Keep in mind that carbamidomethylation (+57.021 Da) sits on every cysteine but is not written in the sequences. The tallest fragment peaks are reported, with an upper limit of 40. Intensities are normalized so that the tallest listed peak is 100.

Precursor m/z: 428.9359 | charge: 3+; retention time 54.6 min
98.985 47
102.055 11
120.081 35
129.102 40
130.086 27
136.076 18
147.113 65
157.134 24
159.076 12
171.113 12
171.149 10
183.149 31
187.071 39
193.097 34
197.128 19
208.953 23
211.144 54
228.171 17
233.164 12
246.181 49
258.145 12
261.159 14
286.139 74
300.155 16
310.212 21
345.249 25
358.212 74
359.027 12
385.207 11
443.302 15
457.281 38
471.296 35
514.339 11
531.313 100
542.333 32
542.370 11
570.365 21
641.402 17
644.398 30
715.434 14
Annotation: y1 +K at 147.11 | y2 +V at 246.18 | y3 +V at 345.25 | y5 +GE at 531.31 | y6 +I at 644.40 | y7 +A at 715.43 | b2 +VP at 197.13 | b3 +L at 310.21 | b4 +F at 457.28 | b5 +I at 570.37 | b6 +A at 641.40 | y1-H2O at 129.10 | y1-NH3 at 130.09 | y2-H2O at 228.17 | a5 at 542.37 | internal GEV at 286.14 | internal IGE at 300.16 | internal PLF at 358.21 | internal GEVV at 385.21 | internal PLFI at 471.30 | internal PLFIA at 542.33 | imm E at 102.06 | imm F at 120.08
Peptide: VPLFIAIGEVVK
Probability correct: 99%
Elemental formula: C63H105N13O15
Calculated monoisotopic mass: 1283.7853 Da
Cleavages seen: 9 of 11
Species: Aliivibrio salmonicida
Residues the ladder does not order: V1-P2, G8-E9

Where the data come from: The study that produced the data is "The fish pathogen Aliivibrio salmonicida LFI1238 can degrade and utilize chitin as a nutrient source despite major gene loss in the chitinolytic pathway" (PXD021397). Organism: Aliivibrio salmonicida LFI1238. Recorded for this sample: strain: LFI1238; medium: minimal medium with 1% beta-chitin as sole carbon source; time: mid-exponential phase. Cleavage enzyme: trypsin. Which instrument and fragmentation? Q Exactive and HCD.